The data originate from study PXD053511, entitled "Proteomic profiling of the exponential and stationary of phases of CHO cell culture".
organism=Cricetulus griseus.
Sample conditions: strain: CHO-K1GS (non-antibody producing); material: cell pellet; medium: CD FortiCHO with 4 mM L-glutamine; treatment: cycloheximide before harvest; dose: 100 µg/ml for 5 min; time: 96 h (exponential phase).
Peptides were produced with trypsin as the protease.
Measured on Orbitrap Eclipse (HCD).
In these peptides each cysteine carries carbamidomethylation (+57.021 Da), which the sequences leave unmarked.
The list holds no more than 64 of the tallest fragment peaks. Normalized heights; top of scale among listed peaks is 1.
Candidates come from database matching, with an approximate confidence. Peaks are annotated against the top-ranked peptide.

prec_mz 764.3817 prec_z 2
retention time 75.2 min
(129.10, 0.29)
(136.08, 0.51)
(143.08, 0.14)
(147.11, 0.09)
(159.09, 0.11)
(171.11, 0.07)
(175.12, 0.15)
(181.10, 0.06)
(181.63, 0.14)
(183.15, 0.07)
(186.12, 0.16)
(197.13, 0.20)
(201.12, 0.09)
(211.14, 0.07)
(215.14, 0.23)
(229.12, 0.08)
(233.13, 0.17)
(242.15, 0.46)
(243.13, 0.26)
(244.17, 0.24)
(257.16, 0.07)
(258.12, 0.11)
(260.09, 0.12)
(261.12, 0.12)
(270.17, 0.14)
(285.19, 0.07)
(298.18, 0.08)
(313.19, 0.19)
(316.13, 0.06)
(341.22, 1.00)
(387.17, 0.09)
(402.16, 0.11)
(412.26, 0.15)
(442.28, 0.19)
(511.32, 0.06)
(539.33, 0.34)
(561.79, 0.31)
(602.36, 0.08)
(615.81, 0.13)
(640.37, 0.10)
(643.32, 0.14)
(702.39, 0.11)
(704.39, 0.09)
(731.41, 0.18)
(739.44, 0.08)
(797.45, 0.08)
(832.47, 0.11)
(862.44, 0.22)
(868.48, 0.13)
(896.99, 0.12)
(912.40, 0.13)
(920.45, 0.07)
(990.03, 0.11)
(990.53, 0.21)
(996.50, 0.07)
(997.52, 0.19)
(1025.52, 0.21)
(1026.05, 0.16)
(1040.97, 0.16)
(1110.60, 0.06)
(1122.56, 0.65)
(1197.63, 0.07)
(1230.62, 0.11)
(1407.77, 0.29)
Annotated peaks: [(175.12, "y1+ +R"), (602.36, "y5+"), (731.41, "y6+ +E"), (862.44, "y7+ +M"), (1122.56, "y9+ +PY"), (561.79, "y9++"), (643.32, "y10++ +Y"), (243.13, "b2+ +EL"), (215.14, "a2+"), (136.08, "Y immonium")]
Ranked matches: {"ELYPYMESVQIR": "almost certain, 99%"}
Theoretical neutral mass: 1526.7439 Da
Precursor error: +3.2 ppm
Intensity explained: 25%
Backbone bonds with an ion: 6 of 11
Likely co-fragmented peptide: AAVAWEAGKPLSIEEVEVAPPK, charge 3, m/z 764.42; its peaks: b2+ 143.08, y1+ 147.11, b3+ 242.15, y2+ 244.17, b4+ 313.19, y3+ 341.22, y4+ 412.26, y5+ 511.32, y6+ 640.37, y7+ 739.44, y8+ 868.48, y9+ 997.52, y10+ 1110.60, y11+ 1197.63, y13+ 1407.77